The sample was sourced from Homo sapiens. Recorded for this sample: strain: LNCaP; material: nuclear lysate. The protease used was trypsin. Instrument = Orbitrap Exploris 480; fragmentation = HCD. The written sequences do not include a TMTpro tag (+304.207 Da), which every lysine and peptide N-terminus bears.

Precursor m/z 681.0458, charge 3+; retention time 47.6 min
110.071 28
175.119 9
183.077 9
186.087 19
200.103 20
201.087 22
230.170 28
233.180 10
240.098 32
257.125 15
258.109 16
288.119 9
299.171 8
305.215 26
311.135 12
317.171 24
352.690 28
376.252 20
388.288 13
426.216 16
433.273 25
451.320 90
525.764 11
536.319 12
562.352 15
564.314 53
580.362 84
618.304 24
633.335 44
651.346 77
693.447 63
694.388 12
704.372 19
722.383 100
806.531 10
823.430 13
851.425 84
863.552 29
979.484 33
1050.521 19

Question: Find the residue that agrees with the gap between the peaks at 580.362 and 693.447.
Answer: A residue mass of 113.084, that of leucine or isoleucine (L/I), matches the observed gap of 113.085.

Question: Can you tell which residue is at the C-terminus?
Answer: It is lysine (K).

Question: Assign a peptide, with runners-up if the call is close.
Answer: AGMSAEQAQGLLEK (almost certain, 99%)

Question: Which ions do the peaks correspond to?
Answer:
| m/z | ion |
|---|---|
| 183.077 | int(AE-18) |
| 186.087 | int(QG) |
| 200.103 | int(QA) |
| 201.087 | int(AE) |
| 240.098 | int(EQ-18) |
| 257.125 | int(AQG) |
| 258.109 | int(EQ) |
| 288.119 | int(SAE) |
| 299.171 | int(QGL) |
| 305.215 | cleaved tag |
| 376.252 | b1 |
| 433.273 | b2 |
| 451.320 | y1 |
| 536.319 | a3 |
| 562.352 | y2-18 |
| 564.314 | b3 |
| 580.362 | y2 |
| 633.335 | b4-18 |
| 651.346 | b4 |
| 693.447 | y3 |
| 694.388 | a5 |
| 704.372 | b5-18 |
| 722.383 | b5 |
| 806.531 | y4 |
| 823.430 | a6 |
| 851.425 | b6 |
| 863.552 | y5 |
| 979.484 | b7 |
| 1050.521 | b8 |

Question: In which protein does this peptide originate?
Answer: Glutathione S-transferase kappa 1 (GSTK1, Q9Y2Q3), residues 145 to 158.

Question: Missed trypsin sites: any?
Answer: None present.

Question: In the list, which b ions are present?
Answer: b1, b2, b3, b4, b5, b6, b7 and b8.

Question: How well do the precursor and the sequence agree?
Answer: Error in ppm: -0.7 (calculated m/z 681.0463).